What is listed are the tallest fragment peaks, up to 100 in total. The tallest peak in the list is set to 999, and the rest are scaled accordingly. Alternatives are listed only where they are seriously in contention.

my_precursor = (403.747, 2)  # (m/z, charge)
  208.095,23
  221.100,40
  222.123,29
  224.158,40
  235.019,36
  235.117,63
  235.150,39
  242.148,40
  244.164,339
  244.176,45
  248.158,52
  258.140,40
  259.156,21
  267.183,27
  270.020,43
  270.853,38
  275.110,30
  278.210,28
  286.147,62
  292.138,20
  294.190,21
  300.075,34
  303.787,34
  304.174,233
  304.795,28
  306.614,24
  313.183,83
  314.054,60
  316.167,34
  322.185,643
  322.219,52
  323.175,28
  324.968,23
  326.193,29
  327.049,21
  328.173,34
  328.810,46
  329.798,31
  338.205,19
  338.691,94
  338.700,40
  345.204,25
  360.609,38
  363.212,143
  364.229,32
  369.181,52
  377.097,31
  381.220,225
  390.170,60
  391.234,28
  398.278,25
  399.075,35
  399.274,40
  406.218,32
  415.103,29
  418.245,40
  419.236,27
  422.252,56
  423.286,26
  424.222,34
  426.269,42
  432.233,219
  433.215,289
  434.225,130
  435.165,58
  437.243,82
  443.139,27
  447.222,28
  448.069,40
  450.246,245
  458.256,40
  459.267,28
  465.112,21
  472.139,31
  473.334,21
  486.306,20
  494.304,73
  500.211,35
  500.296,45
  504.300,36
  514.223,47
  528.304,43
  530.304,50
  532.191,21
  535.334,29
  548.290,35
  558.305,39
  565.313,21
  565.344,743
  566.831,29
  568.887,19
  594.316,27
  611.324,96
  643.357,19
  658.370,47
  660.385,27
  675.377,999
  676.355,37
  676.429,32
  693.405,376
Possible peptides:
  LQALHPK - 98%
Mods: none; Monoisotopic mass: 805.4810 Da; Bond coverage: 6 of 6; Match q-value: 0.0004; From protein: Dihydrofolate synthase/folylpolyglutamate synthase (CCNA_03655, A0A0H3CDY1); Organism: Caulobacter vibrioides
Labelled peaks: 242.15 b2 | 244.16 y2 | 313.18 b3 | 322.19 b6-17(2+) | 338.69 y6-17(2+) | 363.21 y3-18 | 381.22 y3 | 419.24 internal ALHP | 426.27 b4 | 450.25 internal QALH | 494.30 y4 | 565.34 y5 | 643.36 b6-17 | 660.39 b6 | 693.41 y6

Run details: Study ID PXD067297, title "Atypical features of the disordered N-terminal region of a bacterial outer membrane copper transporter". The sample under study is from Caulobacter vibrioides NA1000. Recorded for this sample: strain: NA1000; medium: PYE. Protease: trypsin. Run on timsTOF Pro.